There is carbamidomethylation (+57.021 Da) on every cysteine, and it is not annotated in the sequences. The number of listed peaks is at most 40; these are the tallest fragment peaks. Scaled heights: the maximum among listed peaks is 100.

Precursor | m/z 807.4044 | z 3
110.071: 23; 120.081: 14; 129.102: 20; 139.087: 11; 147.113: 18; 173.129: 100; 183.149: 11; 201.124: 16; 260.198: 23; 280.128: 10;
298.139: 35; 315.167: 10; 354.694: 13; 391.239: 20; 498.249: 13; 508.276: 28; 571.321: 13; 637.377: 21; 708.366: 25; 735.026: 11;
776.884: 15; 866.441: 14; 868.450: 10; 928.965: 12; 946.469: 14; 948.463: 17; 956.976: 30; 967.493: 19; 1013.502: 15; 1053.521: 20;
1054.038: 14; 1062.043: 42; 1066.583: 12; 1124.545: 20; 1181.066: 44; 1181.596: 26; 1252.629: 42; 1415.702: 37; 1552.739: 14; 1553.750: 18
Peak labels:
y1 147.113
y2 260.198
y3 391.239
y5 637.377
y7 866.441
y8 967.493
y11 1252.629
y12 1415.702
y13 1552.739
y13 2+ 776.884
y17 2+ 956.976
y18 2+ 1013.502
y19 2+ 1062.043
y19 3+ 708.366
b2 201.124
b3 298.139
b5 508.276
b9 868.450
y1-H2O 129.102
y17-NH3 2+ 948.463
y19-NH3 2+ 1053.521
b3-H2O 280.128
a2 173.129
int(VTN) 315.167
imm(H) 110.071
imm(F) 120.081
y13 M+1 1553.750
Candidates:
#1 SIN[-17.0265]PLGGFVHYGEVTNDFVMLK - 75%

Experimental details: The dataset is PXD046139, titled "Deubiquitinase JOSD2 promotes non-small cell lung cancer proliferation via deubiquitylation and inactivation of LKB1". The sample was prepared from Homo sapiens. Experimental condition: material: cell lysate affinity pull-down. Proteolysis: trypsin. The measurements used Q Exactive Plus as the mass spectrometer and HCD for fragmentation.